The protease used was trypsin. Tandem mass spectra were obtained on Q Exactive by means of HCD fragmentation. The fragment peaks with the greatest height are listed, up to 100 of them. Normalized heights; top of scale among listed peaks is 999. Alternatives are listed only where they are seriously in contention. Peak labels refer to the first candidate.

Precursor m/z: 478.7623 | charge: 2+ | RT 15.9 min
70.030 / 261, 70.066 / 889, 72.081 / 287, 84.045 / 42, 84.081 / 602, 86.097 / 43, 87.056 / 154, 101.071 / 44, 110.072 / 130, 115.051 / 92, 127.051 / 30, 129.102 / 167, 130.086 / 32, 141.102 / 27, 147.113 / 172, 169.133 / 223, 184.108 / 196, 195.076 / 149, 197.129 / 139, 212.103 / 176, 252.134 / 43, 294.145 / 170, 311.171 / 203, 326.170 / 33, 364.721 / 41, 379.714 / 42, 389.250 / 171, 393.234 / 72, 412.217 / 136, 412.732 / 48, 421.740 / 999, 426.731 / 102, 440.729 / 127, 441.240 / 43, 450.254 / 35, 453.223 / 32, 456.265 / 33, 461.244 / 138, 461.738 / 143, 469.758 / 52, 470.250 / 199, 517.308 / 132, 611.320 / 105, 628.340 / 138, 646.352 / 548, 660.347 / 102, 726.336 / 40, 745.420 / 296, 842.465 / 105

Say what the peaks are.
147.113 [y(1)]; 389.250 [y(2)]; 517.308 [y(3)]; 646.352 [y(4)]; 745.420 [y(5)]; 842.465 [y(6)]; 421.740 [y(6)(2+)]; 212.103 [b(2)]; 311.171 [b(3)]; 129.102 [y(1)-H2O]; 130.086 [y(1)-NH3]; 628.340 [y(4)-H2O]; 412.732 [y(6)-H2O(2+)]; 195.076 [b(2)-NH3]; 294.145 [b(3)-NH3]; 87.056 [a(1)]; 184.108 [a(2)]; 469.758 [precursor-H2O(2+)]; 470.250 [precursor-NH3(2+)]; 169.133 [int(PV-CO)]; 197.129 [int(PV)]; 326.170 [int(PVE)]; 70.066 [Imm-P]; 72.081 [Imm-V]; 84.045 [Imm-E-H2O]; 84.081 [Imm-K-NH3]; 101.071 [Imm-Q]

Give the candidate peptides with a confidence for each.
NPVEQK[+114.0429]K (firm)

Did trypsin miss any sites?
Zero.

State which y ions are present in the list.
y1, y2, y3, y4, y5 and y6.